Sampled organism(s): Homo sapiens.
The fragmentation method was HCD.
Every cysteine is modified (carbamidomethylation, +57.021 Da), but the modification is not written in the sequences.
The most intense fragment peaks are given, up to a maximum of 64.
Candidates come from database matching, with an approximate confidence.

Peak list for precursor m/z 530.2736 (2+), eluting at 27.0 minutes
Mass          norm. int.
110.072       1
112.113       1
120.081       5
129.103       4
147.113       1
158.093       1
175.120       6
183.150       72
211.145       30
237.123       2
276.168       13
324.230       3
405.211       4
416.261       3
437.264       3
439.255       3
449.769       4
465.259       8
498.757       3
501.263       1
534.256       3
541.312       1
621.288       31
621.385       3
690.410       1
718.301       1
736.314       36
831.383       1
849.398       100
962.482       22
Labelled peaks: 175.120 [y1+], 276.168 [y2+], 405.211 [y3+], 534.256 [y4+], 621.288 [y5+], 736.314 [y6+], 849.398 [y7+], 962.482 [y8+], 211.145 [b2+], 324.230 [b3+], 439.255 [b4+], 158.093 [y1-NH3+], 718.301 [y6-H2O+], 831.383 [y7-H2O+], 183.150 [a2+]
Assignment: PILDSEETR (almost certain, 99%)
Chemical formula: C44H74N12O18
Error: +7.8 ppm
Explained intensity: 89%
Bonds covered: 8 of 8
Protein: Drebrin (DBN1, Q16643)
Location: 382-390
Neutral mass: 1058.533 Da